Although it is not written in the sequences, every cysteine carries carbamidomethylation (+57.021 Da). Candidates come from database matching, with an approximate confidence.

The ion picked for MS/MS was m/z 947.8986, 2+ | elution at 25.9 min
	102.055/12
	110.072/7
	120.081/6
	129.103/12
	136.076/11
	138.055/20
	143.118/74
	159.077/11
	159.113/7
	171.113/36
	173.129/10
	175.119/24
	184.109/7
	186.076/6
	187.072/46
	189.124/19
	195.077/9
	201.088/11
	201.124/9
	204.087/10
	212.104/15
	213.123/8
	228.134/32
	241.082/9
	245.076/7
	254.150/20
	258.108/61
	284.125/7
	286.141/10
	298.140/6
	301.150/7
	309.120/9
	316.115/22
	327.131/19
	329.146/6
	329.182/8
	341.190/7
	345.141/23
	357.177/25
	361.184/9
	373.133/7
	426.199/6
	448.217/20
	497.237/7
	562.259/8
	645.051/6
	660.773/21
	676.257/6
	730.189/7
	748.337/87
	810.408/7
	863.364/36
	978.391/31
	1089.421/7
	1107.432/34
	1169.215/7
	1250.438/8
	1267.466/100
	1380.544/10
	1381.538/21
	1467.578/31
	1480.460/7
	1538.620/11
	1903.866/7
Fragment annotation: {"E immonium": 102.055, "a2+": 143.118, "internal AS": 159.077, "b2+": 171.113, "internal SI-CO": 173.129, "y1+": 175.119, "internal GE": 187.072, "internal EA": 201.088, "internal SI": 201.124, "b3+": 228.134, "internal ED": 245.076, "internal GEA": 258.108, "internal VGE": 286.141, "a4+": 329.182, "internal GEAS": 345.141, "b4+": 357.177, "y3+": 361.184, "y4+": 448.217, "b6-H2O+": 497.237, "y5+": 562.259, "y6+": 748.337, "y7+": 863.364, "y8+": 978.391, "y9-H2O+": 1089.421, "y9+": 1107.432, "y10-NH3+": 1250.438, "y10+": 1267.466, "y11+": 1380.544, "y12+": 1467.578, "y13+": 1538.620}
Proposed peptide: AVGEASICEDDWNSGER
ID confidence: confident, 99%
Mass error: +1.4 ppm
Share of listed intensity explained: 69%
Backbone bonds with an ion: 14 of 16
From protein: Immunoglobulin heavy constant mu (IGHM, P01871)
Position in protein: 284-300
Taxon: Homo sapiens
Neutral mass: 1893.783 Da
Order not fixed by the main ion series: A1-V2, G15-E16

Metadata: The sample originates from Homo sapiens. Experimental condition: strain: EBV-transformed B-lymphoblastoid cell line; material: cells; medium: RPMI with 10% fetal calf serum; extract: HLA-DQ bound peptides, anti-DQ affinity purification and acid elution; method: nano-LC C18, Q Exactive data-dependent acquisition, positive mode. For these spectra the fragmentation method was HCD.